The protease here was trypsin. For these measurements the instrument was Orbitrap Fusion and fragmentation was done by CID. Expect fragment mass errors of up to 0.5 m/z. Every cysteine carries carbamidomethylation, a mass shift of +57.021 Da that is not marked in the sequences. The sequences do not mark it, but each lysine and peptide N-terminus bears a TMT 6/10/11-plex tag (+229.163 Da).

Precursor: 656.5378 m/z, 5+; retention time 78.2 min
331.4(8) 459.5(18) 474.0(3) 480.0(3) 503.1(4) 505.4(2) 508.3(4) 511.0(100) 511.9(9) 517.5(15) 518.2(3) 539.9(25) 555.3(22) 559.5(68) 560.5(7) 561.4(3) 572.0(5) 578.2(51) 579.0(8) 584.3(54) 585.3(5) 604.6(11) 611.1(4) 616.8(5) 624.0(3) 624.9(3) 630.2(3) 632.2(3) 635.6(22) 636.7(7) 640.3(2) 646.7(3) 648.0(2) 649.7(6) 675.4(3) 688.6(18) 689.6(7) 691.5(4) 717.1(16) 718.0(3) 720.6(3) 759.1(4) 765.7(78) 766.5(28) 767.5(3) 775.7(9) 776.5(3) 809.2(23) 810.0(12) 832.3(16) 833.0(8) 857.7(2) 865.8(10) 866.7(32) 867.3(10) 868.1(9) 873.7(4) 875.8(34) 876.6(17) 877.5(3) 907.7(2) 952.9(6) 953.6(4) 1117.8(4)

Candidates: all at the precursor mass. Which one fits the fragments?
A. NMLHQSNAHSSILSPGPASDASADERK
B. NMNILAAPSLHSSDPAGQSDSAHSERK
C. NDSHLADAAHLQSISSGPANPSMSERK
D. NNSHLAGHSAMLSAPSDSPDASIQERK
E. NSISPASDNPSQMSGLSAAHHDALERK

Answer: A

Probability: 0.99
Assignments:
y(13)(3+) 511.0
y(13)(2+) 765.7
b(14)(3+) 584.3
b(14)(2+) 875.8
b(14)-H2O(2+) 866.7
y(14)(3+) 539.9
y(14)(2+) 809.2
b(13)(3+) 555.3
b(16)(3+) 635.6
y(11)(2+) 688.6
y(12)(2+) 717.1
b(13)(2+) 832.3
y(9)(2+) 604.6
y(15)(2+) 865.8
b(12)(2+) 775.7
y(3)(2+) 331.4